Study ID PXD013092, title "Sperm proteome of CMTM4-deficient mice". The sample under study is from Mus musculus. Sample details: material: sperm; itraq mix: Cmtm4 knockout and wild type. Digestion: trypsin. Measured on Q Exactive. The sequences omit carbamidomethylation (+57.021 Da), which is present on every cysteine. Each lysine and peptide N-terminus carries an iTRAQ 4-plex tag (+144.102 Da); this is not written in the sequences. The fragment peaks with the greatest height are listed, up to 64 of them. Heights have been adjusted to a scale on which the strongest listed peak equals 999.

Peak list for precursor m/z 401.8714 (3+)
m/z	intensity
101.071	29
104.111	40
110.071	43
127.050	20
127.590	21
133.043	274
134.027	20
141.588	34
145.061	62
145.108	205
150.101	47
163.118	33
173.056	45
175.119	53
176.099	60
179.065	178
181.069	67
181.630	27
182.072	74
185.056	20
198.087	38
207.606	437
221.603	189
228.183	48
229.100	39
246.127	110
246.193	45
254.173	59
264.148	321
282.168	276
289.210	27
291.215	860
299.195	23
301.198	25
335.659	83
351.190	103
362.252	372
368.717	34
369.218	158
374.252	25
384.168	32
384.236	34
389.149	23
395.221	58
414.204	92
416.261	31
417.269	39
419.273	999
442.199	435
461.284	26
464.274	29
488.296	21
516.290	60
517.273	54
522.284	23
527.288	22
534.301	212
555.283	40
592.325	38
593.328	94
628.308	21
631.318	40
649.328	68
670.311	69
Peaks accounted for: 291.215 y1 +K, 362.252 y2 +A, 181.630 y2++, 419.273 y3 +G, 534.301 y4 +N(+0.98), 649.328 y5 +D, 282.168 b1 +H, 141.588 b1++, 442.199 b2 +C, 221.603 b2++, 555.283 b3 +L, 670.311 b4 +D, 335.659 b4++, 516.290 y4-H2O, 517.273 y4-NH3, 631.318 y5-H2O, 384.168 b5-H2O++, 254.173 a1, 414.204 a2, 527.288 a3, 145.061 int(N(+0.98)G-CO), 173.056 int(N(+0.98)G), 389.149 int(CLD), 110.071 H immonium, 133.043 C(cam) immonium, 145.108 whole tag
Best hit: HCLDN(+0.98)GAK
Match confidence: firm, 99%
PTMs: deamidation on N5
Formula: C44[13C]6H82N14[15N]2O16S
Matched intensity: 65%
Bonds covered: 7 of 7
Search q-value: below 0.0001
Protein match: Phosphoglycerate kinase 2 (Pgk2, P09041)
Protein positions: 49-56
Species: Mus musculus
Measured neutral mass: 1202.592 Da
Stretches of unproven order: none